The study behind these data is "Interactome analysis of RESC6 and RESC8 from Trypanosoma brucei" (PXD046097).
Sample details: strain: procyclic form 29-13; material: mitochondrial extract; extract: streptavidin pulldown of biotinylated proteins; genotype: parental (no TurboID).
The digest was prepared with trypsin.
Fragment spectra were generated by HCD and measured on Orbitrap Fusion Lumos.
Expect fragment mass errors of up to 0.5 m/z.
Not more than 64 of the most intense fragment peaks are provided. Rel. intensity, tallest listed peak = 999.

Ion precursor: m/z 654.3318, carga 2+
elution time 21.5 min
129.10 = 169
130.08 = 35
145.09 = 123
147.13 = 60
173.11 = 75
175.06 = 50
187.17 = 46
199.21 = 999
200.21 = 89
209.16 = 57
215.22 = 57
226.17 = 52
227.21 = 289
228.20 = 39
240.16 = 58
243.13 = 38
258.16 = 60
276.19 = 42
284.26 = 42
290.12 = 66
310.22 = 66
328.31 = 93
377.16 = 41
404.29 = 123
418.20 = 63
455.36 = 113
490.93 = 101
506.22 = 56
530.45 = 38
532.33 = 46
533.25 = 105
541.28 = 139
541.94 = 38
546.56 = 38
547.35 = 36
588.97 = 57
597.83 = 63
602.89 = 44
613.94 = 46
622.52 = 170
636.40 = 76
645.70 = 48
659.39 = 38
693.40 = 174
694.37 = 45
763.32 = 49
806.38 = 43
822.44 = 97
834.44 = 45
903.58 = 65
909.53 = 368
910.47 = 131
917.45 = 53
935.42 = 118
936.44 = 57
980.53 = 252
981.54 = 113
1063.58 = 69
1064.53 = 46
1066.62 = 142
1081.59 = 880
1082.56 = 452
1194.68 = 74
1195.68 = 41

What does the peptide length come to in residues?
It has 11 residues.

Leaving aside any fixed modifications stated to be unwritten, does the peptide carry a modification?
Yes, the peptide has carbamidomethylation on C7.

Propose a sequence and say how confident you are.
IITASEC(cam)EKEK - 99%

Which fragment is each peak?
y1-H2O = 129.10; y1 = 147.13; a2 = 199.21; b2-H2O = 209.16; b2 = 227.21; y2-H2O = 258.16; y2 = 276.19; b3-H2O = 310.22; b3 = 328.31; y3 = 404.29; y7++ = 455.36; y8++ = 490.93; y4 = 533.25; y9++ = 541.28; y10++ = 597.83; y5 = 693.40; y5 isotope = 694.37; y6 = 822.44; y7 = 909.53; y7 isotope = 910.47; y8 = 980.53; y8 isotope = 981.54; y9-H2O = 1063.58; y9 = 1081.59; y9 isotope = 1082.56; y10 = 1194.68; y10 isotope = 1195.68

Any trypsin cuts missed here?
1: after K9.

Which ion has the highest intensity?
Peak at m/z 199.21, assigned a2: the first 2 residues (II), charge 1+, minus CO.

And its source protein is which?
Uncharacterized protein (Tb11.02.0350, Q386N5), residues 195 to 205.